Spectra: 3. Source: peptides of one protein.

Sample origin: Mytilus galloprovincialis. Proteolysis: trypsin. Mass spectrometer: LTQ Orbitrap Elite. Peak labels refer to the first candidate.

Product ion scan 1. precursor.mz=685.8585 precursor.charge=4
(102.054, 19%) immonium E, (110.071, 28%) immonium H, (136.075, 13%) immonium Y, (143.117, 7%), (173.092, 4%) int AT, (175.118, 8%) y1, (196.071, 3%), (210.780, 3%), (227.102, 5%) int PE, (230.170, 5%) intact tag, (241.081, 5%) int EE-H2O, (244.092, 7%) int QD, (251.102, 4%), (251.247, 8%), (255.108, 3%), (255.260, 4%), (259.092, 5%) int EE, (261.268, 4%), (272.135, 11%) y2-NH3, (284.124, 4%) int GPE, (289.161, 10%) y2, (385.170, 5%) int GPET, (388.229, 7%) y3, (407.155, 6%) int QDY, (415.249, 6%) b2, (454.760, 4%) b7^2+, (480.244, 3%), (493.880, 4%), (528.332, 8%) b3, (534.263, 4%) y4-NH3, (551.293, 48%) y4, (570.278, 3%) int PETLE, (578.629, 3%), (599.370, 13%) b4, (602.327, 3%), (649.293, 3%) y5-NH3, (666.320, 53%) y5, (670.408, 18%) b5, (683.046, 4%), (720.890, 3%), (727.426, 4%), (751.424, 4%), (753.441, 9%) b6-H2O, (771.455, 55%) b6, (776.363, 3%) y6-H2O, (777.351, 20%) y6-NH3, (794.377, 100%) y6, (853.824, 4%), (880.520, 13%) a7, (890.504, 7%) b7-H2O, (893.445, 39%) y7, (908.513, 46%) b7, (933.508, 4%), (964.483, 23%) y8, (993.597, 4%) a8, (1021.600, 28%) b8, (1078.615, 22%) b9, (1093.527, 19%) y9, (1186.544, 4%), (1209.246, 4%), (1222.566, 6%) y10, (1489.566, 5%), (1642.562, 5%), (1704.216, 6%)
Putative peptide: (tmt)-ANLAATHIGPETLEEAVQDYVNR
Est. probability: 99%

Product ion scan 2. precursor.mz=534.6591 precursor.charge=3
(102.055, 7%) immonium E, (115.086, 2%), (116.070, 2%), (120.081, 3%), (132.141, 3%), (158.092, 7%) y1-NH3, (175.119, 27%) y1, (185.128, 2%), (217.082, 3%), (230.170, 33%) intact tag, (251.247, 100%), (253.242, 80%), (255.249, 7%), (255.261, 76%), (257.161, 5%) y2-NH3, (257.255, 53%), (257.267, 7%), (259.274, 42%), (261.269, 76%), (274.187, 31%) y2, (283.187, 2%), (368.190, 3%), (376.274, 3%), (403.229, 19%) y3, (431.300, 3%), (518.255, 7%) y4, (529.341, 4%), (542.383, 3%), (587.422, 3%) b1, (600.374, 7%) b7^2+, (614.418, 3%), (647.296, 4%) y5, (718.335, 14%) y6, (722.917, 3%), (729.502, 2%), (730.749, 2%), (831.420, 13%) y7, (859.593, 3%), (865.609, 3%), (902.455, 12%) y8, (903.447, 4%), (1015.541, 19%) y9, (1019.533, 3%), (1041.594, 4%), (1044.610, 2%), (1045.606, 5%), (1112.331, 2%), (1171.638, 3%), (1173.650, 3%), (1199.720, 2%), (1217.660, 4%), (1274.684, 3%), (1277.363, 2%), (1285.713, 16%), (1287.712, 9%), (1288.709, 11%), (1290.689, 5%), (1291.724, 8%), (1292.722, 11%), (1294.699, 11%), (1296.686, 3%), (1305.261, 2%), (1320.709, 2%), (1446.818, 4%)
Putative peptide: (tmt)-K(tmt)LALAEDEVR
Est. probability: 99%

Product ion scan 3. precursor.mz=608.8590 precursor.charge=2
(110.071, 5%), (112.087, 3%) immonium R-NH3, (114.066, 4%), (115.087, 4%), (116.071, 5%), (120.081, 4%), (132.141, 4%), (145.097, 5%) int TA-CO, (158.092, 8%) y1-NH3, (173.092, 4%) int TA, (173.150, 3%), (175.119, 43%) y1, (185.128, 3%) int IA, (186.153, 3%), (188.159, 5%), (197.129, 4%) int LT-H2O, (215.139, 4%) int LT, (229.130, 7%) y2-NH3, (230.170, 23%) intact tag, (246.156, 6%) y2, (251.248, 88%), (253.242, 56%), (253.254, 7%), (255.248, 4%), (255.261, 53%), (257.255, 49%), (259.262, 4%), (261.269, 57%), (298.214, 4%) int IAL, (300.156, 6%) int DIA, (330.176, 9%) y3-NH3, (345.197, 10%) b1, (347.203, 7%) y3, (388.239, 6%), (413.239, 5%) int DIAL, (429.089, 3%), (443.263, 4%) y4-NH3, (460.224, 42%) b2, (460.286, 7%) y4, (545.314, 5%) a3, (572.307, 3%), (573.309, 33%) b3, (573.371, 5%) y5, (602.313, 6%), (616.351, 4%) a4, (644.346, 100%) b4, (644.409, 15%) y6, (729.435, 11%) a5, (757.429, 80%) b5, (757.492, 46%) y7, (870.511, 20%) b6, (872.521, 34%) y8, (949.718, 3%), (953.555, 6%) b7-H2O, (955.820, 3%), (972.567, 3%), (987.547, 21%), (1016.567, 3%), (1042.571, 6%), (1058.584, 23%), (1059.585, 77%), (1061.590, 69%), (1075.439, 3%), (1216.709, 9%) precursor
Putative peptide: (tmt)-DDIALLTAR
Est. probability: 99%

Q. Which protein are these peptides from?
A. Mitochondria-eating protein (MGAL_10B062351, A0A8B6E895).

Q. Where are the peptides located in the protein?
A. KLALAEDEVR (175-184), DDIALLTAR (205-213), ANLAATHIGPETLEEAVQDYVNR (378-400).

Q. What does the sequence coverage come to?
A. Coverage: 42 of 810 residues, 5%.